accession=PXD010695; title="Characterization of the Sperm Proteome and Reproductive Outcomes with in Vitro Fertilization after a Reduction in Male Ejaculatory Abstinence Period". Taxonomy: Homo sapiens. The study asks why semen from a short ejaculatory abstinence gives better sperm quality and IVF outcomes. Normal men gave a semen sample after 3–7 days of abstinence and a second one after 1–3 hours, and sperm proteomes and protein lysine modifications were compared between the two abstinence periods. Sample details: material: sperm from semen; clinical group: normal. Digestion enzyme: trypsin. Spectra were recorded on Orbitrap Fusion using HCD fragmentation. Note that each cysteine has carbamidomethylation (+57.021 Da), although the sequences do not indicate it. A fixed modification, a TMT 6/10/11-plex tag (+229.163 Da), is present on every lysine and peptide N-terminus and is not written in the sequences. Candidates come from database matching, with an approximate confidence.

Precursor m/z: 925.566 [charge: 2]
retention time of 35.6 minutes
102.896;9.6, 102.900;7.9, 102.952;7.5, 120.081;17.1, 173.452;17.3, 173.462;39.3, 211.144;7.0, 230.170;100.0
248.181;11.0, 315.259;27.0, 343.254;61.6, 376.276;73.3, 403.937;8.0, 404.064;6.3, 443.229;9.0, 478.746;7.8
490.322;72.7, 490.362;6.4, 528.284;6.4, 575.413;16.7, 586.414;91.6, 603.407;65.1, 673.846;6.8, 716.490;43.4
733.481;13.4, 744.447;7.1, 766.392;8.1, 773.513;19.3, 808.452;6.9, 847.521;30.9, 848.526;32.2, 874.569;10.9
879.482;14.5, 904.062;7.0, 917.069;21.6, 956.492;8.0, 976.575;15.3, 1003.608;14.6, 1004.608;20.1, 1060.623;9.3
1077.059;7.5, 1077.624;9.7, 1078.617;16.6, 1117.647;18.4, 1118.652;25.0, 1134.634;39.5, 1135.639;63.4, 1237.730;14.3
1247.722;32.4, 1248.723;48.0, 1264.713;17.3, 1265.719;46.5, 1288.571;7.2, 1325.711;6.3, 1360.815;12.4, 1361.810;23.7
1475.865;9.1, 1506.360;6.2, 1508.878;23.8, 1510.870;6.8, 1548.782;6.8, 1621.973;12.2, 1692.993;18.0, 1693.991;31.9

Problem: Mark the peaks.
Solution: y_1 +K at 376.28, y_3 +PL at 586.41, y_4 +F at 733.48, y_6 +GG at 847.52, y_7 +E at 976.58, y_8 +T at 1077.62, y_9 +G at 1134.63, y_10 +L at 1247.72, y_11 +I at 1360.82, b_1 +L at 343.25, b_2 +F at 490.32, b_3 +I at 603.41, b_4 +L at 716.49, b_5 +G at 773.51, b_7 +TE at 1003.61, b_8 +G at 1060.62, b_9 +G at 1117.65, b_10 +F at 1264.71, a_1 at 315.26, a_3 at 575.41, internal PL at 211.14, imm(F) at 120.08, tag ion at 230.17, y_6 M+1 at 848.53, b_9 M+1 at 1118.65, y_10 M+1 at 1248.72

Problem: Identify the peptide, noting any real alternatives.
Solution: LFILGTEGGFPLK
Certainty: near certain
Alternatives: none